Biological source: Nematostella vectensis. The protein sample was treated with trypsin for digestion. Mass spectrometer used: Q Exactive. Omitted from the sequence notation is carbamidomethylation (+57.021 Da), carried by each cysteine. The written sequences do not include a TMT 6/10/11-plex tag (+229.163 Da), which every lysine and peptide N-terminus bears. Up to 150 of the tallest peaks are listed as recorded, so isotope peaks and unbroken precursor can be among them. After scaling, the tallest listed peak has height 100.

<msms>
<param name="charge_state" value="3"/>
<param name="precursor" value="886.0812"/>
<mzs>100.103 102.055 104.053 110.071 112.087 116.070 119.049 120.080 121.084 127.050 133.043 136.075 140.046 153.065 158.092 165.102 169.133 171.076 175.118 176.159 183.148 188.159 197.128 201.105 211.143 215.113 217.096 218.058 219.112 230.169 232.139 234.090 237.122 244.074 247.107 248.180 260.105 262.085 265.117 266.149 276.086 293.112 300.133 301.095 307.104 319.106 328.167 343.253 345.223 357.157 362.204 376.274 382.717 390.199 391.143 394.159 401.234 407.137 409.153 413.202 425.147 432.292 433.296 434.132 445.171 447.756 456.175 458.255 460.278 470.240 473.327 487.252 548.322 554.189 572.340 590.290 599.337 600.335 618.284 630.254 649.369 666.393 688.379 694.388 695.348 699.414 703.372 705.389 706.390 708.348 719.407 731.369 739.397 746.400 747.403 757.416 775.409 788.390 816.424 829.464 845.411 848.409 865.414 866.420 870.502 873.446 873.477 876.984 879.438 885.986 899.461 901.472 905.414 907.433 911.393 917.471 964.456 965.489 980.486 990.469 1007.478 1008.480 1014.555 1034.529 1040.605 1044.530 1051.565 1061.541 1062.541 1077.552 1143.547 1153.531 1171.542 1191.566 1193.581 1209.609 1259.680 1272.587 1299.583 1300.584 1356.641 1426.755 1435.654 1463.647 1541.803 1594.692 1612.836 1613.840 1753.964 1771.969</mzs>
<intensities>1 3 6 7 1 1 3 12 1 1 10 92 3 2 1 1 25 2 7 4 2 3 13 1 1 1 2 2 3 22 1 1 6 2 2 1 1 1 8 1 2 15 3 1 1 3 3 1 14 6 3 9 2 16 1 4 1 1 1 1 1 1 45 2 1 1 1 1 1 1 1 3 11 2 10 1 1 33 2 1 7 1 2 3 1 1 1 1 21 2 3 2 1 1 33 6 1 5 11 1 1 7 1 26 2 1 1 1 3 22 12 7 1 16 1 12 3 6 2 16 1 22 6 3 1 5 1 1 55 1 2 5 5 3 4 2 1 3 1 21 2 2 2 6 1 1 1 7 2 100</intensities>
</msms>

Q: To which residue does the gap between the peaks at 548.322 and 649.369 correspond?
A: Observed difference: 101.047. Matching residue: threonine (T). Residue mass: 101.048.

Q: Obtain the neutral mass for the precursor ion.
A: Mass (neutral) 2655.222 Da, computed as (m/z − 1.00728) × 3.

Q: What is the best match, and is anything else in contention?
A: CPIFCTYEYMPVCGTDGK 99%

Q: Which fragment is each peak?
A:
imm. E: 102.06
imm. M: 104.05
imm. F: 120.08
imm. F iso1: 121.08
imm. C(cam): 133.04
imm. Y: 136.08
PV-CO internal: 169.13
PI-CO internal: 183.15
PV internal: 197.13
PI internal: 211.14
CG internal: 218.06
whole tag: 230.17
CT-CO internal: 234.09
TY-CO internal: 237.12
CT-H2O internal: 244.07
TY-H2O internal: 247.11
VC internal: 260.11
CT internal: 262.09
TY internal: 265.12
y3-NH3(2+): 266.15
YE internal: 293.11
CGT-H2O internal: 301.10
CGT internal: 319.11
MPV internal: 328.17
PVC internal: 357.16
a1: 362.20
y1: 376.27
b1: 390.20
FCT-H2O internal: 391.14
TYE internal: 394.16
CTY-H2O internal: 407.14
FCT internal: 409.15
CTY internal: 425.15
y2: 433.30
CGTD internal: 434.13
YEY internal: 456.18
b2: 487.25
y3: 548.32
CTYE internal: 554.19
a3: 572.34
b3: 600.34
PVCGTD internal: 630.25
y4: 649.37
y5-H2O: 688.38
y5: 706.39
a4: 719.41
b4: 747.40
y6-H2O: 848.41
y6: 866.42
a5: 879.44
b5: 907.43
y7: 965.49
a6: 980.49
b6-H2O: 990.47
b6: 1008.48
y8-H2O: 1044.53
y8: 1062.54
a7: 1143.55
b7-H2O: 1153.53
b7: 1171.54
y9: 1193.58
a8: 1272.59
b8: 1300.58
y10: 1356.64
a9: 1435.65
b9: 1463.65
b10: 1594.69